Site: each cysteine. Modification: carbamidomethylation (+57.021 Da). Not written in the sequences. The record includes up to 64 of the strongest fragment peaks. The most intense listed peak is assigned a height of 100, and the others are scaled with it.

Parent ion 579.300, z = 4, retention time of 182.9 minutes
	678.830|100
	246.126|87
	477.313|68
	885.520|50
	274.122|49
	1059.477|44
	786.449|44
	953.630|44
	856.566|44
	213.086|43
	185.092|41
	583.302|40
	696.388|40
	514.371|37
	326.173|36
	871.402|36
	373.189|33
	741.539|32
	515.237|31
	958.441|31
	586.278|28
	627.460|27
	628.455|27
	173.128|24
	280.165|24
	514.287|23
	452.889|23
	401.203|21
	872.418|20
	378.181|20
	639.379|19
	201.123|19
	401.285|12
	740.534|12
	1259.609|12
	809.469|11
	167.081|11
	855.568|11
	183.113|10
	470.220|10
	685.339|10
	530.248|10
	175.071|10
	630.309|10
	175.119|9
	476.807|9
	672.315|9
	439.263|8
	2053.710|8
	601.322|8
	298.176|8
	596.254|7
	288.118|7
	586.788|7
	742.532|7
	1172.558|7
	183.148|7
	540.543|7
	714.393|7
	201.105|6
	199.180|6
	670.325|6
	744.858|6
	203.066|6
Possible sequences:
  LATDLLSLMPSLTSGEVAHCAK (confidence 99%)
Mods: only the fixed ones; Formula: C99H168N26O33S2; Intensity explained: 36%
Peak identities: {"y13^2+": 678.83, "y10": 1059.48, "b7-H2O": 696.39, "y8": 871.40, "y4": 515.24, "y9": 958.44, "y5": 586.28, "int PSL-H2O": 280.17, "b5": 514.29, "y13^3+": 452.89, "b4": 401.20, "y3": 378.18, "y2-NH3": 201.12, "y12": 1259.61, "b8-H2O": 809.47, "y6": 685.34, "y10^2+": 530.25, "y12^2+": 630.31, "int PSL": 298.18, "int ATD": 288.12, "y11^2+": 586.79, "y11": 1172.56, "b7": 714.39, "y13-NH3^2+": 670.33}

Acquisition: organism=Homo sapiens. Proteins were digested with trypsin. Frag. method: HCD.